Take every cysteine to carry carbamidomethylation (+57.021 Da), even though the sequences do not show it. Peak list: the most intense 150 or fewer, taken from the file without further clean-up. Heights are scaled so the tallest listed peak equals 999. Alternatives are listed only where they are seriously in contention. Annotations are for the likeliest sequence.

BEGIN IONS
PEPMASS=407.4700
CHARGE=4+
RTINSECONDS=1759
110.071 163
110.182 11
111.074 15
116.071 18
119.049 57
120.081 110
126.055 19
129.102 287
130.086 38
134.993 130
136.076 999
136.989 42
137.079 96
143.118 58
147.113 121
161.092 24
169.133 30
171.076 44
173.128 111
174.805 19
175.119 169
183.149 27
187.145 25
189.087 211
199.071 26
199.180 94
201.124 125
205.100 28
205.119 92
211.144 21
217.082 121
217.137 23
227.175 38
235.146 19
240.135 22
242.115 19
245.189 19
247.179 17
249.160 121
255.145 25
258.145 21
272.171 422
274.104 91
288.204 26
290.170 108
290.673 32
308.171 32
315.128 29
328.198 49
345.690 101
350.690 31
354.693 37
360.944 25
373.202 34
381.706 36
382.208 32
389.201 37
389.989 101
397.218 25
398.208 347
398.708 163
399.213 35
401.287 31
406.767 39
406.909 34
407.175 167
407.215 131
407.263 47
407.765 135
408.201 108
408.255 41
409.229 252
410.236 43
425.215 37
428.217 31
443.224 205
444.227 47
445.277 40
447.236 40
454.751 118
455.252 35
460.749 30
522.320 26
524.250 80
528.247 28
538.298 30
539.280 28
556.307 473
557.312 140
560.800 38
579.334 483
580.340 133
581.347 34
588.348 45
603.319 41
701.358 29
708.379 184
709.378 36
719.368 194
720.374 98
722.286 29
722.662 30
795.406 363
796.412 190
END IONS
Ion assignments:
- y1 +R, 175.119
- y2 +P, 272.171
- y3 +H, 409.229
- y3²⁺, 205.119
- y4 +L, 522.320
- y5 +G, 579.334
- y5²⁺, 290.170
- y6 +E, 708.379
- y6²⁺, 354.693
- y7 +S, 795.406
- y7²⁺, 398.208
- y8²⁺ +I, 454.751
- b3 +KQA, 328.198
- b4 +D, 443.224
- b5 +L, 556.307
- b6 +Y, 719.368
- y2-NH3, 255.145
- y6-H2O²⁺, 345.690
- y7-H2O²⁺, 389.201
- b2-NH3, 240.135
- b2-H2O²⁺, 120.081
- b4-H2O, 425.215
- b5-H2O, 538.298
- b5-NH3, 539.280
- b6-H2O, 701.358
- internal-IS-CO, 173.128
- internal-SE-CO, 189.087
- internal-SE-H2O, 199.071
- internal-IS, 201.124
- internal-SE, 217.082
- internal-SEG, 274.104
- internal-GLH, 308.171
- internal-QAD, 315.128
- imm(H), 110.071
- imm(Y), 136.076
- imm(H) iso1, 111.074
- imm(Y) iso1, 137.079
- y5²⁺ iso1, 290.673
- y7²⁺ iso1, 398.708
- y7²⁺ iso2, 399.213
- y3 iso1, 410.236
- b4 iso1, 444.227
- y8²⁺ iso1, 455.252
- b5 iso1, 557.312
- y5 iso1, 580.340
- y5 iso2, 581.347
- y6 iso1, 709.378
- b6 iso1, 720.374
- y7 iso1, 796.412
Putative peptide: KQADLYISEGLHPR
Estimated confidence: very strong
Alternatives: none found
Mods: none; Formula: C72H115N21O22; Precursor error: -1.0 ppm; Matched intensity: 71%; Bonds covered: 11 of 13; Observed mass: 1625.851 Da; Order not fixed by the main ion series: K1-A3

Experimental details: Organism of origin: Homo sapiens. Fragment ions were generated by HCD.